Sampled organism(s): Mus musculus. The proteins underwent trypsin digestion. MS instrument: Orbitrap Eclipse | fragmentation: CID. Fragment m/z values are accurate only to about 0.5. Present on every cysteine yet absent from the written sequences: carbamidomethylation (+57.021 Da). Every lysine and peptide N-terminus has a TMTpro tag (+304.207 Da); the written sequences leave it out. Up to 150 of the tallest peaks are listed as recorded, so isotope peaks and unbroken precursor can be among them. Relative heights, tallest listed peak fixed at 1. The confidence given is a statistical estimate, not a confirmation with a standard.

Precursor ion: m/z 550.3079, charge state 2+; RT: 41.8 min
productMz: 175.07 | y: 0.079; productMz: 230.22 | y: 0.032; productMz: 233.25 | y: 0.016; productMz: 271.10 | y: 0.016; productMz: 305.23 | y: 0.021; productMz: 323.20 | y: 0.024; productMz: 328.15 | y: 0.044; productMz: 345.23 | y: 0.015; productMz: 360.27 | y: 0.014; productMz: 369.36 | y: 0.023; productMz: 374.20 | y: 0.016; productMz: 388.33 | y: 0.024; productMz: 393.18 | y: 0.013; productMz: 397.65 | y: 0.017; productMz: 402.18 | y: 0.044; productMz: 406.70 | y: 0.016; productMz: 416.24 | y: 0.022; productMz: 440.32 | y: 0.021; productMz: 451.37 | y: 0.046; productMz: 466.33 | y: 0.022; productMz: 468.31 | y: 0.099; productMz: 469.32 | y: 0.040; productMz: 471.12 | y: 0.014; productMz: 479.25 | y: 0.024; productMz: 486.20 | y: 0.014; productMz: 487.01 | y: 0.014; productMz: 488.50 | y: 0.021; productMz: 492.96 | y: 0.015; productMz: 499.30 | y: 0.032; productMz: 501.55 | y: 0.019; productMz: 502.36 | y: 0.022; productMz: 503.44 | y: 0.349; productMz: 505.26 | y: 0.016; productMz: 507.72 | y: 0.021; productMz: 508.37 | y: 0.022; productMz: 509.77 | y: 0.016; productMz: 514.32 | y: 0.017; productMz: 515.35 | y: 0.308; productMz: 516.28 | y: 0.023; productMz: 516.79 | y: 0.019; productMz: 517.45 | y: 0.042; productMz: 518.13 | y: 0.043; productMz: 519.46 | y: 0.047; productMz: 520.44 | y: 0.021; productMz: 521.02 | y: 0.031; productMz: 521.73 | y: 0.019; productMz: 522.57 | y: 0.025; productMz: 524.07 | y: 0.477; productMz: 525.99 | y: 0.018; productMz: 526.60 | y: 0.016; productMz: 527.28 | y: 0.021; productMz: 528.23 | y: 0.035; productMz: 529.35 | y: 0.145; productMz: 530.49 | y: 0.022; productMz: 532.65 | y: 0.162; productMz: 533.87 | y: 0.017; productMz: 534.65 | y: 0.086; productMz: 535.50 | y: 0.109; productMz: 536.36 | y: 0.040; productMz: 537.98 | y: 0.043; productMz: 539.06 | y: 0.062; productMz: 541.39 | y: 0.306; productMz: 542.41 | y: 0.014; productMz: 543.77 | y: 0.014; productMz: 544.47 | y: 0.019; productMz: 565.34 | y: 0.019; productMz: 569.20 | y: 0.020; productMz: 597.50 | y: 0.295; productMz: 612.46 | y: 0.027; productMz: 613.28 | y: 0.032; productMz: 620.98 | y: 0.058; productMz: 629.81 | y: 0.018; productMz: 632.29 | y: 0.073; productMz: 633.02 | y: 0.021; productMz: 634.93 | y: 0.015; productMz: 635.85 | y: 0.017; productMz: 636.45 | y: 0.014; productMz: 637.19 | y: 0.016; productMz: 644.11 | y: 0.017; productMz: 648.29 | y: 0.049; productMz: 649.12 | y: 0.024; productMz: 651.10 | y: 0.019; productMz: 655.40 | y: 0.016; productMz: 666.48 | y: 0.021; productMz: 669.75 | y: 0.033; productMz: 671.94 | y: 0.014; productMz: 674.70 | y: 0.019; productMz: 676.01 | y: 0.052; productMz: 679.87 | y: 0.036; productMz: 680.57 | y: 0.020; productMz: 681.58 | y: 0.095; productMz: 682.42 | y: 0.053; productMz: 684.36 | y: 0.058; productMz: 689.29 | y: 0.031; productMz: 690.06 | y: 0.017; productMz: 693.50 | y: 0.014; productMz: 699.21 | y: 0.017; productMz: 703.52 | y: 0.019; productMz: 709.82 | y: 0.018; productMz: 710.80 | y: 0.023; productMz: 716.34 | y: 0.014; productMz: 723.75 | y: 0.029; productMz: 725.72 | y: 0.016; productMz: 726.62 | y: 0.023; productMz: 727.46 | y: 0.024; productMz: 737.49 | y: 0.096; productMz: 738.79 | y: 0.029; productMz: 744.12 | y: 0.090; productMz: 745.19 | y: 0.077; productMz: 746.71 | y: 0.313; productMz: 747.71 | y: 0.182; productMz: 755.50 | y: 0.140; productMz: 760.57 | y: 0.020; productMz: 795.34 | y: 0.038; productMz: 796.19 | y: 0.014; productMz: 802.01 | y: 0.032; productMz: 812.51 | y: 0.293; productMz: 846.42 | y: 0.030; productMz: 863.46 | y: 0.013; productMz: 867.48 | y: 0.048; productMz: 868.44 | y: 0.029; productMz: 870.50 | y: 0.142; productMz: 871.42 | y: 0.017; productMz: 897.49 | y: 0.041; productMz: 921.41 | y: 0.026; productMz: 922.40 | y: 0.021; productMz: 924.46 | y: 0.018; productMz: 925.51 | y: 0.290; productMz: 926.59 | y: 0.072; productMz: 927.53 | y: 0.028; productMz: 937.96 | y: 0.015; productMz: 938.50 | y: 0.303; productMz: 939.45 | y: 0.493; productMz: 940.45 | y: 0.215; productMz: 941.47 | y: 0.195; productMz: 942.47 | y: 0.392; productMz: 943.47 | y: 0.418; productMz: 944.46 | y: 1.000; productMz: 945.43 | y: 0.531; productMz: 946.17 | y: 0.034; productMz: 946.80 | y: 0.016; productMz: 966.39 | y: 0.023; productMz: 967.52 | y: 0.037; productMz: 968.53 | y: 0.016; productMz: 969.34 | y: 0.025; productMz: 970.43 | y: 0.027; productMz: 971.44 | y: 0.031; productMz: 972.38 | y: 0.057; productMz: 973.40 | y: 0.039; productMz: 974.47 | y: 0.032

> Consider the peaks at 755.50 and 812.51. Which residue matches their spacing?
For a gap of 57.01, the match is glycine (G), with residue mass 57.02.

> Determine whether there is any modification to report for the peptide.
No, none to report.

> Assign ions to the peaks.
175.07 → y1
440.32 → a1
468.31 → b1
469.32 → b1 iso1
503.44 → y5
541.39 → parent-H2O 2+
597.50 → b2
666.48 → b3-H2O
684.36 → b3
737.49 → b4-H2O
755.50 → b4
812.51 → b5
925.51 → b6
926.59 → b6 iso1

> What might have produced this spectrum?
YESAGLR
How sure: very strong